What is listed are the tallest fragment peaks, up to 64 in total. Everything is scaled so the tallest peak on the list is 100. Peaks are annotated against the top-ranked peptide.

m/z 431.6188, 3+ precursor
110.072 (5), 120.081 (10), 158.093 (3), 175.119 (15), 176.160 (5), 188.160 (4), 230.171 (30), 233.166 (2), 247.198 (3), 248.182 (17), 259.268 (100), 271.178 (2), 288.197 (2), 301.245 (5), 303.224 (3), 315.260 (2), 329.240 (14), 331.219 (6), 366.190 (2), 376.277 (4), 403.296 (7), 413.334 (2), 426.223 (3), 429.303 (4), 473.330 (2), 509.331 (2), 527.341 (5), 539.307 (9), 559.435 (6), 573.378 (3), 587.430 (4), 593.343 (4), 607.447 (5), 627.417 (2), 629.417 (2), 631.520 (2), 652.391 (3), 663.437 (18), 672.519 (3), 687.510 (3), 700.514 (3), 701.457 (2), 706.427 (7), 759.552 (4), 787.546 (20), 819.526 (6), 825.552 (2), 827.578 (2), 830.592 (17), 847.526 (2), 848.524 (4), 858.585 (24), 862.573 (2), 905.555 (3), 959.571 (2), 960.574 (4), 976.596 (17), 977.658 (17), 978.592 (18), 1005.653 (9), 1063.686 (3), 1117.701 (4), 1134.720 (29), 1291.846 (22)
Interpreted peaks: 175.12 is y1 +R, 593.34 is y5, 706.43 is y6 +L, 587.43 is b1 +[+229.1629]-K[+229.1629], 700.51 is b2 +L, 787.55 is b3 +S, 858.59 is b4 +A, 1005.65 is b5 +F, 158.09 is y1-NH3, 271.18 is y2-NH3, 559.44 is a1, 672.52 is a2, 759.55 is a3, 830.59 is a4, 977.66 is a5, 120.08 is imm(F), 230.17 is intact tag
Candidates:
1. [+229.1629]-K[+229.1629]LSAFIR, 99%
Mods: a TMT 6/10/11-plex tag on the N-terminus and a TMT 6/10/11-plex tag on K1
Intensity explained: 33%
Backbone bonds with an ion: 6 of 6
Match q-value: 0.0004
From protein: Transcriptional regulator ManR (manR, O31644)
Taxon: Bacillus subtilis

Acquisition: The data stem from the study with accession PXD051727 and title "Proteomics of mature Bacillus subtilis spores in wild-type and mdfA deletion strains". Species of origin: Bacillus subtilis PY79. Conditions of this sample: strain: PY79; material: mature spores; extract: high pH reversed-phase peptide fraction; fraction: 8. Protease used: trypsin. The experiment used Orbitrap Fusion as its mass spectrometer.